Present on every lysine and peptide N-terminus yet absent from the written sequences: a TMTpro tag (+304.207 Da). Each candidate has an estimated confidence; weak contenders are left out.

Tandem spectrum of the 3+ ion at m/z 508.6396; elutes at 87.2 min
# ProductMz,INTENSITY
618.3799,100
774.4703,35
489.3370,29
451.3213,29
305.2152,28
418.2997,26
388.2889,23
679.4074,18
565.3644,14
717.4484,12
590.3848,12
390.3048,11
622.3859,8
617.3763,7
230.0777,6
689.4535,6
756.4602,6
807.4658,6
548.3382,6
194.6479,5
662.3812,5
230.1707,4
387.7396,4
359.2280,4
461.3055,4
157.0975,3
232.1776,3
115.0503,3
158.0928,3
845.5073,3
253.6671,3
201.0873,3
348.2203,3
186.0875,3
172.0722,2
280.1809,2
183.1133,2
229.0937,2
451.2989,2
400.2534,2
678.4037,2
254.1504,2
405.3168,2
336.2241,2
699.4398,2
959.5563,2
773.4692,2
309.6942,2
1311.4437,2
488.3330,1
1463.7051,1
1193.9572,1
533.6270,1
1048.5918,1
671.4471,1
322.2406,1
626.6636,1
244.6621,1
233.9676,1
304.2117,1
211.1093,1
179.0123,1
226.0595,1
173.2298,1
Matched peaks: 451.3213 = y1, 565.3644 = y2, 622.3859 = y3, 679.4074 = y4, 807.4658 = y6, 418.2997 = b1, 489.3370 = b2, 618.3799 = b3, 717.4484 = b4, 774.4703 = b5, 845.5073 = b6, 959.5563 = b8, 548.3382 = y2-NH3, 662.3812 = y4-NH3, 699.4398 = b4-H2O, 756.4602 = b5-H2O, 390.3048 = a1, 590.3848 = a3, 689.4535 = a4, 115.0503 = int GG, 157.0975 = int VG, 172.0722 = int GN, 186.0875 = int GAG, 201.0873 = int AE, 229.0937 = int GGN, 305.2152 = whole tag
Hits: {"IAEVGAGGNK": "almost certain"}
Modified residues: only the fixed ones; Formula: C54[13C]14H116N14[15N]4O20; Mass error: +0.3 ppm; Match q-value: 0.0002; Source protein: Transcriptional activator protein Pur-alpha (Pura, P42669); Position in protein: 87-96; Organism: Mus musculus; Observed mass: 1522.897 Da

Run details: Sample origin: Mus musculus. Sample conditions: strain: Ts65Dn x B6C3F1 offspring; material: cerebral cortex synaptic fraction; extract: Triton-insoluble synaptic fraction. Peptides were generated by digestion with trypsin. MS instrument: Orbitrap Fusion.